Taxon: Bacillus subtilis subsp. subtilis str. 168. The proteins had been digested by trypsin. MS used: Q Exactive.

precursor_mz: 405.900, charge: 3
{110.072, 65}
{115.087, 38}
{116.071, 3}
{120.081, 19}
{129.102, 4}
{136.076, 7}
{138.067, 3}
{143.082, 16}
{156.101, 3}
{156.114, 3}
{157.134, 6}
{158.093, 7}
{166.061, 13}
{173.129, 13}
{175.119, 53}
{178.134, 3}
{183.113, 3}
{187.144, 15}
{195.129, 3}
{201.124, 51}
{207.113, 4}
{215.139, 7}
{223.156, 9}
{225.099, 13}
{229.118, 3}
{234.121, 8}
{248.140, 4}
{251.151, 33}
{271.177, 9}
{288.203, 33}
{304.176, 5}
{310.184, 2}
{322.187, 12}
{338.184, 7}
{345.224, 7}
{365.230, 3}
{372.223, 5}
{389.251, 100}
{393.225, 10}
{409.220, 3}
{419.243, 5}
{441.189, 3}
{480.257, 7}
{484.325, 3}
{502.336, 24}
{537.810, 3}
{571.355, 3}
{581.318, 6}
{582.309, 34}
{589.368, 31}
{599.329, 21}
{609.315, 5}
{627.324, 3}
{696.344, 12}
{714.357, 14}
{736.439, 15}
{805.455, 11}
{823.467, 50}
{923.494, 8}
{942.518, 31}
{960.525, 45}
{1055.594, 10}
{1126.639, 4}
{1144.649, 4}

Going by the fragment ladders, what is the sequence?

The precursor, m/z 405.900 with charge state 3+, has neutral mass 1214.678 Da.

y ions read from the C-terminal end; the starting point is water plus a proton (19.018):
y1 175.119: +156.101 = R
y2 288.203: +113.084 = L/I
y3 389.251: +101.048 = T
y4 502.336: +113.085 = L/I
y5 589.368: +87.032 = S
y6 736.439: +147.071 = F
y7 823.467: +87.028 = S
y8 960.525: +137.058 = H
y10 1144.649: +184.124 = perhaps A + L/I (order unknown)
What remains between the final y ion and the whole peptide (MH+)? 71.04 = A

b ladder as read from the N-terminus, with a proton (1.007) as the base:
b2 143.082: +142.075 = maybe A + A
b4 393.225: +250.143 = perhaps H + L/I (order unknown)
b5 480.257: +87.032 = S
b6 627.324: +147.067 = F
b7 714.357: +87.033 = S

Joining the ladders at b 143.082 and y 1144.649: 71.04 = A
Joining the ladders at b 143.082 and y 960.525: 113.09 = L/I

AALHSFSLTLR is the matched peptide, and its calculated mass is 1214.677 Da. These steps cannot tell L from I.

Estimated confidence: 0.99
Peak assignments: 389.251 (y3), 110.072 (imm. H), 175.119 (y1), 201.124 (SL internal), 823.467 (y7), 960.525 (y8), 115.087 (a2), 288.203 (y2), 251.151 (LH internal), 942.518 (y8-H2O), 589.368 (y5), 502.336 (y4), 599.329 (a6), 120.081 (imm. F), 143.082 (b2), 736.439 (y6), 187.144 (LT-CO internal), 714.357 (b7), 225.099 (HS internal), 173.129 (SL-CO internal), 322.187 (ALH internal), 696.344 (b7-H2O), 805.455 (y7-H2O), 1055.594 (y9-H2O), 393.225 (b4), 271.177 (y2-NH3), 223.156 (LH-CO internal), 338.184 (LHS internal), 215.139 (LT internal), 158.093 (y1-NH3), 480.257 (b5), 609.315 (b6-H2O), 372.223 (y3-NH3), 1126.639 (y10-H2O), 1144.649 (y10), 183.113 (SL-H2O internal), 409.220 (ALHS internal), 365.230 (a4), 627.324 (b6), 484.325 (y4-H2O), 195.129 (y3(2+)), 571.355 (y5-H2O)